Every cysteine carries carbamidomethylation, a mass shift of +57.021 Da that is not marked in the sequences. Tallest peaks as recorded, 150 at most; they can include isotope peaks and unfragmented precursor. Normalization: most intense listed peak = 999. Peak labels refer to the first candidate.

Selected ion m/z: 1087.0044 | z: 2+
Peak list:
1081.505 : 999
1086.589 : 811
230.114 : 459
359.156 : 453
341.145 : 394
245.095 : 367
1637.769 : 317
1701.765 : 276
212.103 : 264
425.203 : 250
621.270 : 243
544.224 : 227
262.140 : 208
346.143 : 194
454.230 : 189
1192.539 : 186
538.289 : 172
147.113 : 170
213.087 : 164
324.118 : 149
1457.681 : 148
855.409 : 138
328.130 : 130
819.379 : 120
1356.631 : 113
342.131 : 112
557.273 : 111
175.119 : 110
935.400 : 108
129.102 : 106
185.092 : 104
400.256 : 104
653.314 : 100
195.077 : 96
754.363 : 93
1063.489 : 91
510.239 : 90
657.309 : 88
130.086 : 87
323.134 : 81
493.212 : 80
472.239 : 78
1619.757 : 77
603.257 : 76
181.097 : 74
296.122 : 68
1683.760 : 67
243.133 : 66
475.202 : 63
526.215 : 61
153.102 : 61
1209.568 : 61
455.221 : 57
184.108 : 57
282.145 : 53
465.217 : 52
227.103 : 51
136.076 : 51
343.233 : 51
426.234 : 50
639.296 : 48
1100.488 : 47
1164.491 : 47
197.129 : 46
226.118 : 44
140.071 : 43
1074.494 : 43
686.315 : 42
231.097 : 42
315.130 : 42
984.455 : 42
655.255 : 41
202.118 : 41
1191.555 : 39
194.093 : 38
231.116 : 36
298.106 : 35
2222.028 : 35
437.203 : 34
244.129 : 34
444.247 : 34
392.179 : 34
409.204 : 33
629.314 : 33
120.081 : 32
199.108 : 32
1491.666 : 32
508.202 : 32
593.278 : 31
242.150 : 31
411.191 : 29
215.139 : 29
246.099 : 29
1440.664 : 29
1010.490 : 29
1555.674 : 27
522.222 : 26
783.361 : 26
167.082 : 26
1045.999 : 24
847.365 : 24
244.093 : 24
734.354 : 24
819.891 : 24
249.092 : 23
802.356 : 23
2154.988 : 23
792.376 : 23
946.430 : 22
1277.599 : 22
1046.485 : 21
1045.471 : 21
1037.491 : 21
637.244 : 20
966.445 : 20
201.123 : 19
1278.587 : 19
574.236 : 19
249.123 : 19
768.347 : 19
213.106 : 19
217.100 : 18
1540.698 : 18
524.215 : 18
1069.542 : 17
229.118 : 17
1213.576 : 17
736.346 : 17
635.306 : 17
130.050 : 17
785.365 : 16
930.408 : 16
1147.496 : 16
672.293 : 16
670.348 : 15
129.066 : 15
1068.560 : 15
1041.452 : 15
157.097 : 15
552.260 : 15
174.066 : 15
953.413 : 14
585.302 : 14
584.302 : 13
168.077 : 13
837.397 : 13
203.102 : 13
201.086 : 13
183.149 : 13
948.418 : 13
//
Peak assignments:
immonium F	120.081
y1-H2O	129.102
y1-NH3	130.086
immonium Y	136.076
y1	147.113
internal TT-H2O	185.092
internal PE-CO	199.108
internal DI-CO	201.123
a2	202.118
internal TT	203.102
b2-H2O	212.103
b2-NH3	213.087
b2-H2O 13C	213.106
internal EL-CO	215.139
internal PM[Oxidation]-CO	217.100
internal QP	226.118
internal PE	227.103
internal DI	229.118
b2	230.114
internal TE	231.097
b2 13C	231.116
internal EL	243.133
y2-H2O	244.129
internal PM[Oxidation]	245.095
internal PM[Oxidation] 13C	246.099
internal M[Oxidation]T	249.092
internal TF	249.123
y2	262.140
b3-H2O	341.145
b3-NH3	342.131
internal PM[Oxidation]T	346.143
b3	359.156
internal DIY	392.179
y3	425.203
a4	444.247
b4-H2O	454.230
b4	472.239
internal PM[Oxidation]TF	493.212
internal M[Oxidation]TFQ	524.215
y4	538.289
internal PETTD	544.224
internal PM[Oxidation]TFQ	621.270
y5-H2O	635.306
y5	653.314
internal PETTDI	657.309
y6-H2O	736.346
y6	754.363
y7-H2O	837.397
y7	855.409
b8-H2O	946.430
y8-H2O	966.445
y8	984.455
y9-H2O	1063.489
b9-H2O	1074.494
y9	1081.505
y10-H2O	1191.555
y10-NH3	1192.539
y10	1209.568
y11	1356.631
y12-NH3	1440.664
y12	1457.681
y14-CH4SO	1637.769
y14-H2O	1683.760
y14	1701.765
Match: QTELPM[Oxidation]TFQPETTDIYDK
Reliability: almost certain, 99%
Modifications: oxidation on M6 | Elemental formula: C95H145N21O35S | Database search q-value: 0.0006 | Neutral mass: 2171.994 Da

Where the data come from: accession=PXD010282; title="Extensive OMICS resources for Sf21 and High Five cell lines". The study covers Spodoptera frugiperda and Trichoplusia ni. Conditions of this sample: strain: Sf21; material: cells; extract: tryptic peptides, high pH reversed-phase prefractionated; method: MaxQuant Andromeda peak list, HCD FTMS. The digestion used trypsin. Peaks come from MaxQuant's processed lists, in which most multiply charged fragments are given as 1+.